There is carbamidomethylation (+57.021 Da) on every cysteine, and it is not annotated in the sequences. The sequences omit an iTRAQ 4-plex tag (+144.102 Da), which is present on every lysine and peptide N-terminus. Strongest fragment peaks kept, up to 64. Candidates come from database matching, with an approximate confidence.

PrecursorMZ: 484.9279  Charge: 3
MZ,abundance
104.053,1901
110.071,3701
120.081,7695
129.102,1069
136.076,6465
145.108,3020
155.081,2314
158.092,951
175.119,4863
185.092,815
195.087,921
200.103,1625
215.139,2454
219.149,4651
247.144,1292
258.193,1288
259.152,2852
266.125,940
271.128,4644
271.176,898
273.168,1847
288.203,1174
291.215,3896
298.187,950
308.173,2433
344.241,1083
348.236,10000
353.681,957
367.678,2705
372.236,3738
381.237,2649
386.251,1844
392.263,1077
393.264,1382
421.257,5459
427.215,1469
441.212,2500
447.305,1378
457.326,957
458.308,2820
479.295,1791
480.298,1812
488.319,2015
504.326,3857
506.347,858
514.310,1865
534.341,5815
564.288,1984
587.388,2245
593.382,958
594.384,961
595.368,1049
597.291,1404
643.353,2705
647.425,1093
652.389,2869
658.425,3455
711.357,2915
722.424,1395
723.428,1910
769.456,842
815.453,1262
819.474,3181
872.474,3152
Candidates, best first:
1) QIQEVFNQFR 0.99
Elemental formula: C63[13C]3H101N18[15N]O18
Matched intensity: 19%
Backbone bonds with an ion: 7 of 9
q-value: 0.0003
Organism: Mus musculus
Residues whose order the peaks leave open: N7-F9
Fragment ions: 120.081 F immonium | 145.108 cleaved tag | 158.092 y1-NH3 | 175.119 y1 | 273.168 b1 | 386.251 b2 | 514.310 b3 | 564.288 y4 | 643.353 b4 | 711.357 y5

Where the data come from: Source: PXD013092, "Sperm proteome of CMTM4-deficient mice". Sample: Mus musculus. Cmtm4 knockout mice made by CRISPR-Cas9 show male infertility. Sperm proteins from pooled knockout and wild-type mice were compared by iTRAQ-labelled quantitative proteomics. Sample details: material: sperm; itraq mix: Cmtm4 knockout and wild type. Protein digestion was performed with trypsin. The instrument used was Q Exactive.